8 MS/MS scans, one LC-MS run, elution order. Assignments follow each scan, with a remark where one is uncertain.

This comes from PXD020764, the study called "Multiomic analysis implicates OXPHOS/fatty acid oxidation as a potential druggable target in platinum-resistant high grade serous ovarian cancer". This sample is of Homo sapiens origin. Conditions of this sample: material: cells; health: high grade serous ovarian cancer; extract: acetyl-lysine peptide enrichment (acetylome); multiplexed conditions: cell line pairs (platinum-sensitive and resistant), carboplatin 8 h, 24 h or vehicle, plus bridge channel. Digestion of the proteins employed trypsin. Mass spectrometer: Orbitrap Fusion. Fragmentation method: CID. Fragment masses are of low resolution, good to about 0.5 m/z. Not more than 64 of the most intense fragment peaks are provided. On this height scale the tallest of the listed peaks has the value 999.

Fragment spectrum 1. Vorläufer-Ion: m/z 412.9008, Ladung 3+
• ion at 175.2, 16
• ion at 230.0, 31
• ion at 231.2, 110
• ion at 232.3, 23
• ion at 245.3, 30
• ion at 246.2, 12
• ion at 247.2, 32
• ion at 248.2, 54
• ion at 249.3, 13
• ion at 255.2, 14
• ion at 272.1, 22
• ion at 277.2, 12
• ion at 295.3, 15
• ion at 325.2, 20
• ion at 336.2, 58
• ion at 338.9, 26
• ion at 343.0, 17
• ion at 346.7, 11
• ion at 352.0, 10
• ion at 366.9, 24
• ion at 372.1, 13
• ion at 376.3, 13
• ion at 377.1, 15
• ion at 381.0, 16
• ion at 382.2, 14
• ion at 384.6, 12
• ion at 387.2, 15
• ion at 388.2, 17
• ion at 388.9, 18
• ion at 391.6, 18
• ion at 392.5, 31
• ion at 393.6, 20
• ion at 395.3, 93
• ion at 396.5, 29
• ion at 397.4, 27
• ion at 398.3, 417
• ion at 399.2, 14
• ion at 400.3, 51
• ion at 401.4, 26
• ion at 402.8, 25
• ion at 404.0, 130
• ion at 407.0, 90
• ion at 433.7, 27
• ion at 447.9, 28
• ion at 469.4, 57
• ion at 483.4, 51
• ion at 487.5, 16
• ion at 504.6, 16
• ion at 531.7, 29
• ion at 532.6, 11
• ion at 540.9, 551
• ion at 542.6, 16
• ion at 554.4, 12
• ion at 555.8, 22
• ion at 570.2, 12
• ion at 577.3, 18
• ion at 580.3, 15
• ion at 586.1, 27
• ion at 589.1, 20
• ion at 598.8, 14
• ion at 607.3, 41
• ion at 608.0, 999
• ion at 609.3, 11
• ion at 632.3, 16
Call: none found

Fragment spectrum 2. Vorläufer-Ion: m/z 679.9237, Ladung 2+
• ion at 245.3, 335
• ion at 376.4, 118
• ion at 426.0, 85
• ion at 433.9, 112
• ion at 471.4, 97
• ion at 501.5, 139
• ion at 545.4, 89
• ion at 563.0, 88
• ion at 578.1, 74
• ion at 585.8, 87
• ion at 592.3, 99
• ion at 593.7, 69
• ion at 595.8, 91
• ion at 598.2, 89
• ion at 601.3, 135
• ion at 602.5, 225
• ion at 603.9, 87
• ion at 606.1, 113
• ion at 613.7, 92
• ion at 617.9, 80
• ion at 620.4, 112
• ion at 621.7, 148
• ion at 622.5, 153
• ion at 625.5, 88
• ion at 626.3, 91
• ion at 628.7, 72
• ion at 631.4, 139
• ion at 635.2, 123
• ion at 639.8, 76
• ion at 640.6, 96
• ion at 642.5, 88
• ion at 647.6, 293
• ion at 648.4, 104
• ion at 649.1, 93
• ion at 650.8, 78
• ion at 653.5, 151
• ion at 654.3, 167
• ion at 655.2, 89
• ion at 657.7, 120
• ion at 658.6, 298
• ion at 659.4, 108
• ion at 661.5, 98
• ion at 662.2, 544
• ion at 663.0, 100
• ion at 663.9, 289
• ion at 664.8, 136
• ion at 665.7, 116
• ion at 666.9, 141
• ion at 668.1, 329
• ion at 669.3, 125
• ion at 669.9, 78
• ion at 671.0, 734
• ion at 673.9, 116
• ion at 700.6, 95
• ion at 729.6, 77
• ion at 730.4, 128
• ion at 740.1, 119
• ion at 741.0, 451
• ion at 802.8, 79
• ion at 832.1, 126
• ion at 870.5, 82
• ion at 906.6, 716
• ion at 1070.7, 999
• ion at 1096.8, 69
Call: none found

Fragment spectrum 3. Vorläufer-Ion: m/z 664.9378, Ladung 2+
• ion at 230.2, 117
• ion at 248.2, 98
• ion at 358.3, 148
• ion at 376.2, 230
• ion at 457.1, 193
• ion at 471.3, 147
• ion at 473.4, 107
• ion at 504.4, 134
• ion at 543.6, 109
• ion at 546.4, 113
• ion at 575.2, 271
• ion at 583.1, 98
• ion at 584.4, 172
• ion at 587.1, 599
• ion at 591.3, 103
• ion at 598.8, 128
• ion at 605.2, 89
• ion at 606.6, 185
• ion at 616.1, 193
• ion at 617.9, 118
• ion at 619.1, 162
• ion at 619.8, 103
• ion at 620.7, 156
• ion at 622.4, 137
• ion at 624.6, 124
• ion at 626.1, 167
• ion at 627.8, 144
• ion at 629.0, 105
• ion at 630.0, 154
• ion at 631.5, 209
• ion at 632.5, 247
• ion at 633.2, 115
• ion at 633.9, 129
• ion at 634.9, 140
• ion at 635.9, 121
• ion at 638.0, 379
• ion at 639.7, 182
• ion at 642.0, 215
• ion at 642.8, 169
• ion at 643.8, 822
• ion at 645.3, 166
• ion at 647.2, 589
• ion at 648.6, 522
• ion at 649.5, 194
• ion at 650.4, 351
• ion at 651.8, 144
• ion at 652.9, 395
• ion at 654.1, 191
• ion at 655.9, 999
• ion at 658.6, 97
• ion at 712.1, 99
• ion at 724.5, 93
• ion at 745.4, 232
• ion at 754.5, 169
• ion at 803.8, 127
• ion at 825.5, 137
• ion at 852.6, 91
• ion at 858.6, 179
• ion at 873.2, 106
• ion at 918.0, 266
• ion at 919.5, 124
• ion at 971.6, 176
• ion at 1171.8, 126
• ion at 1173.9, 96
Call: (+229.16)-QLIK(+42.01)AQK(+229.16) (very likely)
Mods: a TMT 6/10/11-plex tag on the N-terminus, acetylation on K4 and a TMT 6/10/11-plex tag on K7; Matched intensity: 22%; Bond coverage: 6 of 6; Stretches of unproven order: none
Annotation: 376.2 y1, 471.3 b2, 504.4 y2, 575.2 y3, 584.4 b3, 655.9 p-H2O++, 745.4 y4, 754.5 b4, 825.5 b5, 858.6 y5, 971.6 y6

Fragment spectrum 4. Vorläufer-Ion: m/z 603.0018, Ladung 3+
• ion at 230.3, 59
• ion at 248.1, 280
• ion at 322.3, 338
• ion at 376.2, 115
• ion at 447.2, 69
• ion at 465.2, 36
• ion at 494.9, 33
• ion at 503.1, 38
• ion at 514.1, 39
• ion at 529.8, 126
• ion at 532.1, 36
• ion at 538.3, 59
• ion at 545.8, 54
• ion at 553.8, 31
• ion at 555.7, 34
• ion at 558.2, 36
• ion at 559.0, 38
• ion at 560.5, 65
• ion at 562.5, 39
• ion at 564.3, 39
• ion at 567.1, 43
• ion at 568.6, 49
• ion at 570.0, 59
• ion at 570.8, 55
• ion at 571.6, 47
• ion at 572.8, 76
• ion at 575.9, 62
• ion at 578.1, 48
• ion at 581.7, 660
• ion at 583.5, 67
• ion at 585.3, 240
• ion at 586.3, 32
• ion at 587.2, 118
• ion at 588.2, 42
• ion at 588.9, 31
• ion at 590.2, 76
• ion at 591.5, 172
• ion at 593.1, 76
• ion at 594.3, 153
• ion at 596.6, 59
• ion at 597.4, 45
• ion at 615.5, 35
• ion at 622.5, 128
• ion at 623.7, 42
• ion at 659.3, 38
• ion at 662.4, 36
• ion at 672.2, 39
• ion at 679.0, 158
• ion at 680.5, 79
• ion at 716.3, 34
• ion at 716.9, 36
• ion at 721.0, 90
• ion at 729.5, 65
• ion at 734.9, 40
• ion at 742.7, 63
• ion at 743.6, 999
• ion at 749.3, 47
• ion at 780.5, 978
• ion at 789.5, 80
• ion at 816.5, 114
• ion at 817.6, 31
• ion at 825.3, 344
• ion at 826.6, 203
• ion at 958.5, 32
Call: unknown

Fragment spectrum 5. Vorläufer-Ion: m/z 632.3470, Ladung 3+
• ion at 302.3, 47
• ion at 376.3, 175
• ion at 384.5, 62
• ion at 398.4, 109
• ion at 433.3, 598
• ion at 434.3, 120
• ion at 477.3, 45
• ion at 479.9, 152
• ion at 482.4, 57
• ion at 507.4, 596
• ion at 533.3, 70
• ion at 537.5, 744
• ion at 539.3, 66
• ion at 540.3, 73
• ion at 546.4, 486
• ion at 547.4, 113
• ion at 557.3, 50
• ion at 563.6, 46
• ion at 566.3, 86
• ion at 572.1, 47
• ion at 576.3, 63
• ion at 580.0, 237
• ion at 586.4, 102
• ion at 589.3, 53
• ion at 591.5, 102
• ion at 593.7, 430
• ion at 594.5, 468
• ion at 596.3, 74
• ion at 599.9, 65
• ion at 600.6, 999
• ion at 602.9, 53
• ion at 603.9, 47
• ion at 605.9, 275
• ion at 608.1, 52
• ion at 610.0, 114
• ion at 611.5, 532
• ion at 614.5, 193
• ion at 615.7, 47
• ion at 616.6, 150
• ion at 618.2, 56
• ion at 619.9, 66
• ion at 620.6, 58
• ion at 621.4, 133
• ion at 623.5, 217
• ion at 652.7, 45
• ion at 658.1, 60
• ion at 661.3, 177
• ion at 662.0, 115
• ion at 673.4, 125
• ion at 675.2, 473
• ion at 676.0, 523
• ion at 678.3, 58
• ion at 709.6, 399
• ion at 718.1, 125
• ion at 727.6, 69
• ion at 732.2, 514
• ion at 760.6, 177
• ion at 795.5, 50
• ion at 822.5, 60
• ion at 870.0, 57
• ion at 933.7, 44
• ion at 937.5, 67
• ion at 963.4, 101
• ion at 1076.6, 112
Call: (+229.16)-WNQHYDLYIGK(+229.16) (very likely)
Mods: a TMT 6/10/11-plex tag on the N-terminus and a TMT 6/10/11-plex tag on K11; Matched intensity: 40%; Bond coverage: 7 of 10; Stretches of unproven order: W1-H4
Annotation: 376.3 y1, 398.4 b4++, 433.3 y2, 434.3 y2 iso1, 479.9 b5++, 537.5 b6++, 546.4 y3, 547.4 y3 iso1, 593.7 b7++, 675.2 b8++, 709.6 y4, 732.2 b9++, 760.6 b10++, 795.5 b4, 822.5 y5, 937.5 y6

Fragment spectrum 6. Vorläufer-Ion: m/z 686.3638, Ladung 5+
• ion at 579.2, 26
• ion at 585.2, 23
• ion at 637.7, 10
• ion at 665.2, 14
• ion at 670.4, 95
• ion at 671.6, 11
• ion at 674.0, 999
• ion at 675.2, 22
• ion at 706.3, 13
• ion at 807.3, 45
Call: unknown

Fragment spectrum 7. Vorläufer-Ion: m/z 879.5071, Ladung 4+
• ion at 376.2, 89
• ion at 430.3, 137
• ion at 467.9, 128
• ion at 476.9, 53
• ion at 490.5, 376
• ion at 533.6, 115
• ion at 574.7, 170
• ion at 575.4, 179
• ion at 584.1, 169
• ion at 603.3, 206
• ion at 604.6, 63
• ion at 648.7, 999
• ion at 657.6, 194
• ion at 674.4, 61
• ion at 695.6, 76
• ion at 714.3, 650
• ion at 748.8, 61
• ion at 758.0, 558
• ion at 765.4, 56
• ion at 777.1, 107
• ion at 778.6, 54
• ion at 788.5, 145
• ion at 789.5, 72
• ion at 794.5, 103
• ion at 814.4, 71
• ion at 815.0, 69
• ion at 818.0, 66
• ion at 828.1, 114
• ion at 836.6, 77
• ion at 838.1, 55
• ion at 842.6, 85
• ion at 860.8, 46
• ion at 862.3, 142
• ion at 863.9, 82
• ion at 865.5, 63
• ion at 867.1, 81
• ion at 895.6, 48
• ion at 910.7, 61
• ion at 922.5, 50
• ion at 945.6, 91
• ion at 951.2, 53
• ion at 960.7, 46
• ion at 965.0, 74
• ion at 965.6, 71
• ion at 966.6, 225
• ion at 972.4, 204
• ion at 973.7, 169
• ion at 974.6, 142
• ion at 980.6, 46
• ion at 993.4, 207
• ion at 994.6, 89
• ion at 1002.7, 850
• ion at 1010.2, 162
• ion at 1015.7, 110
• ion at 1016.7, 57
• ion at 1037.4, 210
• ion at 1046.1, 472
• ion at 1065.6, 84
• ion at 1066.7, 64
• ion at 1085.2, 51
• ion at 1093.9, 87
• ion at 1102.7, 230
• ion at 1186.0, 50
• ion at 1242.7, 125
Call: no confident match

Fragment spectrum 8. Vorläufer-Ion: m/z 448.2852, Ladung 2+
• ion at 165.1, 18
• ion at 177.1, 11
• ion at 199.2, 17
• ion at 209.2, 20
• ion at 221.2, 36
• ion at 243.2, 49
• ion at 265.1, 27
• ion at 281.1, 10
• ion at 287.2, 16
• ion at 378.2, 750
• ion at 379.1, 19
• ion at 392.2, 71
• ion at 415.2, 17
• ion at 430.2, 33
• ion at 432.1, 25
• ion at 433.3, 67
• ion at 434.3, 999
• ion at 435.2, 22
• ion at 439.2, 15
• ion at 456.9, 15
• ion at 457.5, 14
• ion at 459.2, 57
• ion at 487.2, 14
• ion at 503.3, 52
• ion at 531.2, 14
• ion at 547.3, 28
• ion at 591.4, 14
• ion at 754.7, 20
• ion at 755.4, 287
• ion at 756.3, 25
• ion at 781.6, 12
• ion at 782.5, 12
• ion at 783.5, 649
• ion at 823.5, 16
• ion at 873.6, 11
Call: not identified